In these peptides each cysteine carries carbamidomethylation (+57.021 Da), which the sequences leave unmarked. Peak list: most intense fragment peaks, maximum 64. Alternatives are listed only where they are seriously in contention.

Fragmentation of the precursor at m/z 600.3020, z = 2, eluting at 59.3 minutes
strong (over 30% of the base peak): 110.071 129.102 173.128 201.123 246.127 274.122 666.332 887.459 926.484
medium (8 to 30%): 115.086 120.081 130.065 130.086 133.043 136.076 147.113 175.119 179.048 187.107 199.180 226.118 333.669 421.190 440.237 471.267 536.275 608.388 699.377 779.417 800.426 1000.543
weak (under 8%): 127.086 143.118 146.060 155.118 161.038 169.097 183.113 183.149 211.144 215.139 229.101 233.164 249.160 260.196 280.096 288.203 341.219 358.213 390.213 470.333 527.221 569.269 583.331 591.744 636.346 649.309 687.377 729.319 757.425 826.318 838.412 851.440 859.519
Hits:
* CIFLPEHAGR | high
Mods: only the fixed ones
Elemental formula: C53H82N16O14S
Precursor error: -1.9 ppm
Bonds covered: 5 of 9
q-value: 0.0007
Protein match: Basigin (BSG, A0AAA9SSZ2)
Neutral mass: 1198.589 Da
Interpreted peaks: 175.119 y1, 440.237 y4, 666.332 y6, 333.669 y6 2+, 779.417 y7, 390.213 y7 2+, 926.484 y8, 274.122 b2, 421.190 b3, 649.309 y6-NH3, 133.043 a1, 246.127 a2, 183.149 internal LP-CO, 211.144 internal LP, 358.213 internal FLP, 110.071 Imm-H, 120.081 Imm-F

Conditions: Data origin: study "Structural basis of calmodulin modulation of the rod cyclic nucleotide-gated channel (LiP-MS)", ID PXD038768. organism=Bos taurus. Recorded for this sample: material: rod outer segment membranes. Protease: trypsin. Instrument and fragmentation method: Orbitrap Exploris 480, HCD.